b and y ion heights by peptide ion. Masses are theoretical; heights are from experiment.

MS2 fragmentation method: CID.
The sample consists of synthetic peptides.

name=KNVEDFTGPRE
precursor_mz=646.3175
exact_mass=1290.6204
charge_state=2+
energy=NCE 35
|mass/charge|Int.|label|
|:---|:---|:---|
|243.145|5|b2|
|342.214|5|b3|
|353.680|2|y6^2+|
|401.214|7|y3|
|446.214|2|b8^2+|
|458.236|31|y4|
|471.256|6|b4|
|559.283|28|y5|
|572.791|21|b10^2+|
|582.270|16|y10^2+|
|586.283|35|b5|
|706.352|81|y6|
|733.352|6|b6|
|821.379|47|y7|
|834.399|9|b7|
|891.421|4|b8|
|950.421|58|y8|
|1049.490|55|y9|
|1163.533|100|y10|
$$$$

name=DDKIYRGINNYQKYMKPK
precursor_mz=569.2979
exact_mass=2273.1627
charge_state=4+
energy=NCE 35
|mass/charge|Int.|label|
|:---|:---|:---|
|186.634|3|y3^2+|
|231.061|6|b2|
|244.166|19|y2|
|333.686|16|y5^2+|
|359.156|9|b3|
|372.261|9|y3|
|396.206|9|b6^2+|
|397.733|9|y6^2+|
|424.717|9|b7^2+|
|438.561|6|y10^3+|
|451.558|6|b11^3+|
|461.763|9|y7^2+|
|472.240|22|b4|
|476.255|12|y11^3+|
|481.259|19|b8^2+|
|494.244|6|b12^3+|
|495.262|9|y12^3+|
|503.301|75|y4|
|538.280|22|b9^2+|
|543.294|25|y8^2+|
|547.296|47|y13^3+|
|591.297|25|b14^3+|
|595.302|56|b10^2+|
|600.316|12|y9^2+|
|601.651|41|y14^3+|
|635.304|16|b5|
|639.345|50|y15^3+|
|657.337|25|y10^2+|
|666.364|69|y5|
|676.833|69|b11^2+|
|677.675|100|b16^3+|
|682.044|81|y16^3+|
|710.026|44|b17^3+|
|713.879|12|y11^2+|
|720.386|22|y17^3+|
|740.863|41|b12^2+|
|742.390|12|y12^2+|
|791.405|9|b6|
|794.459|25|y6|
|804.910|28|b13^2+|
|820.440|3|y13^2+|
|848.426|3|b7|
|886.442|6|b14^2+|
|901.972|6|y14^2+|
|922.518|6|y7|
|951.962|12|b15^2+|
|958.514|6|y15^2+|
|1016.009|6|b16^2+|
$$$$

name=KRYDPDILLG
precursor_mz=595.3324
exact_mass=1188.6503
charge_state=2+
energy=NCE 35
|mass/charge|Int.|label|
|:---|:---|:---|
|189.123|3|y2|
|302.207|2|y3|
|388.190|2|b6^2+|
|415.292|2|y4|
|444.732|16|b7^2+|
|501.274|72|b8^2+|
|557.816|100|b9^2+|
|563.294|25|b4|
|627.371|13|y6|
|775.373|7|b6|
|888.457|14|b7|
|1001.541|15|b8|
$$$$

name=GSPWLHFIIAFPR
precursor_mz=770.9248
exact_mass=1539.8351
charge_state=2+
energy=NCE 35
|mass/charge|Int.|label|
|:---|:---|:---|
|272.172|5|y2|
|419.240|14|y3|
|428.193|4|b4|
|490.277|15|y4|
|500.790|7|y8^2+|
|541.277|9|b5|
|557.332|3|y9^2+|
|603.361|18|y5|
|635.343|1|b11^2+|
|650.372|6|y10^2+|
|678.336|17|b6|
|683.869|12|b12^2+|
|698.898|100|y11^2+|
|716.445|25|y6|
|742.414|5|y12^2+|
|825.404|14|b7|
|863.514|45|y7|
|938.488|13|b8|
|1000.573|81|y8|
|1051.572|10|b9|
|1113.657|19|y9|
|1122.609|15|b10|
|1269.678|10|b11|
|1299.736|6|y10|
|1366.731|3|b12|
$$$$

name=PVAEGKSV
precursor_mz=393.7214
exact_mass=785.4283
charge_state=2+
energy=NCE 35
|mass/charge|Int.|label|
|:---|:---|:---|
|197.128|33|b2|
|205.118|9|y2|
|268.166|9|b3|
|291.666|2|b6^2+|
|333.213|1|y3|
|335.182|15|b7^2+|
|345.195|3|y7^2+|
|454.230|2|b5|
|519.277|8|y5|
|582.325|19|b6|
|590.314|100|y6|
|669.357|3|b7|
|689.383|12|y7|
$$$$

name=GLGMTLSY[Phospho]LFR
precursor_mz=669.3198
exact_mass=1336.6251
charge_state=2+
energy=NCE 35
|mass/charge|Int.|label|
|:---|:---|:---|
|228.134|8|b3|
|322.187|24|y2|
|359.175|7|b4|
|435.271|11|y3|
|439.712|1|y6^2+|
|460.222|10|b5|
|490.236|7|y7^2+|
|555.756|34|y8^2+|
|573.307|16|b6|
|584.267|38|y9^2+|
|640.809|23|y10^2+|
|660.339|100|b7|
|678.301|28|y4|
|765.333|85|y5|
|878.417|63|y6|
|903.368|3|b8|
|979.465|77|y7|
|1016.452|15|b9|
|1110.505|3|y8|
|1163.521|10|b10|
|1167.527|9|y9|
$$$$

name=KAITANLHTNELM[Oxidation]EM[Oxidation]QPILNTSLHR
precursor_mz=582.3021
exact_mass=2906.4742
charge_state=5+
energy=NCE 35
|mass/charge|Int.|label|
|:---|:---|:---|
|175.119|3|y1|
|213.135|3|y3^2+|
|307.174|1|y5^2+|
|312.178|4|y2|
|313.223|3|b3|
|350.873|10|y9^3+|
|355.533|3|b10^3+|
|364.196|3|y6^2+|
|393.560|1|y10^3+|
|398.547|3|b11^3+|
|420.738|10|y7^2+|
|425.262|10|y3|
|436.242|10|b12^3+|
|442.571|4|y11^3+|
|475.775|1|b9^2+|
|477.280|6|y8^2+|
|485.308|14|b5|
|485.586|37|y12^3+|
|512.294|11|y4|
|525.806|100|y9^2+|
|528.268|11|b14^3+|
|532.796|13|b10^2+|
|534.597|14|y13^3+|
|572.292|54|y14^3+|
|589.836|4|y10^2+|
|597.317|74|b11^2+|
|599.351|10|b6|
|613.342|14|y5|
|615.306|6|y15^3+|
|619.966|46|b16^3+|
|653.320|6|y16^3+|
|653.859|84|b12^2+|
|663.353|30|y11^2+|
|687.003|9|y17^3+|
|690.012|9|b18^3+|
|712.435|6|b7|
|727.385|97|y6|
|732.689|3|y18^3+|
|765.721|3|b20^3+|
|770.384|3|y19^3+|
|791.898|46|b14^2+|
|799.403|4|b21^3+|
|801.392|39|y13^2+|
|808.398|4|y20^3+|
|832.077|1|y21^3+|
|840.469|7|y7|
|849.494|3|b8|
|865.416|20|b15^2+|
|866.109|16|b23^3+|
|929.445|13|b16^2+|
|953.553|4|y8|
|1034.514|1|b18^2+|
|1050.605|1|y9|
$$$$

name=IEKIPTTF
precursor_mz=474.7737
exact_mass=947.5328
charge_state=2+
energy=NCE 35
|mass/charge|Int.|label|
|:---|:---|:---|
|166.086|25|y1|
|242.660|1|b4^2+|
|243.134|32|b2|
|267.134|16|y2|
|341.710|1|b6^2+|
|353.710|5|y6^2+|
|368.182|3|y3|
|371.229|14|b3|
|392.234|19|b7^2+|
|418.232|2|y7^2+|
|465.234|100|y4|
|484.313|35|b4|
|578.318|23|y5|
|581.366|3|b5|
|682.413|13|b6|
|706.413|95|y6|
|783.461|31|b7|
|835.456|26|y7|
$$$$

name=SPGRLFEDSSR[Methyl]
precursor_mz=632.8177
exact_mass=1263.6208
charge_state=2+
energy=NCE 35
|mass/charge|Int.|label|
|:---|:---|:---|
|189.135|8|y1|
|242.114|1|b3|
|256.153|1|b5^2+|
|276.167|3|y2|
|304.138|3|y5^2+|
|363.199|71|y3|
|377.672|1|y6^2+|
|394.208|2|b7^2+|
|398.215|7|b4|
|434.214|2|y7^2+|
|451.722|5|b8^2+|
|478.226|18|y4|
|495.238|2|b9^2+|
|511.299|6|b5|
|512.265|7|y8^2+|
|538.754|2|b10^2+|
|540.775|21|y9^2+|
|589.302|11|y10^2+|
|607.268|8|y5|
|658.367|5|b6|
|754.337|11|y6|
|787.410|20|b7|
|867.421|21|y7|
|902.437|100|b8|
|989.469|4|b9|
|1023.522|1|y8|
|1076.501|13|b10|
$$$$

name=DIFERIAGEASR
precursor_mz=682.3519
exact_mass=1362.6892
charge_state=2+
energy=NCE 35
|mass/charge|Int.|label|
|:---|:---|:---|
|333.188|8|y3|
|430.241|12|y8^2+|
|494.762|1|y9^2+|
|519.252|6|y5|
|568.296|4|y10^2+|
|590.289|8|y6|
|624.838|100|y11^2+|
|661.330|5|b5|
|703.373|9|y7|
|774.414|2|b6|
|845.452|3|b7|
|902.473|2|b8|
|1031.516|13|b9|
|1102.553|3|b10|
|1189.585|4|b11|
$$$$

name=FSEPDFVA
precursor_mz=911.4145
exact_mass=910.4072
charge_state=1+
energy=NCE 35
|mass/charge|Int.|label|
|:---|:---|:---|
|548.271|46|y5|
|576.230|5|b5|
|677.314|9|y6|
|723.298|26|b6|
|822.367|100|b7|
$$$$

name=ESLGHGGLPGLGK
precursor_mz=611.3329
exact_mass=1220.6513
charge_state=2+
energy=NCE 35
|mass/charge|Int.|label|
|:---|:---|:---|
|204.134|14|y2|
|418.243|36|y9^2+|
|446.754|29|y10^2+|
|453.227|14|b10^2+|
|471.293|100|y5|
|503.296|43|y11^2+|
|524.246|29|b5|
|538.280|14|b12^2+|
|546.812|29|y12^2+|
|581.268|14|b6|
|584.377|14|y6|
|641.398|21|y7|
|698.420|86|y8|
|751.373|64|b8|
|835.478|21|y9|
|892.500|21|y10|
|1018.532|21|b11|
|1075.553|14|b12|
$$$$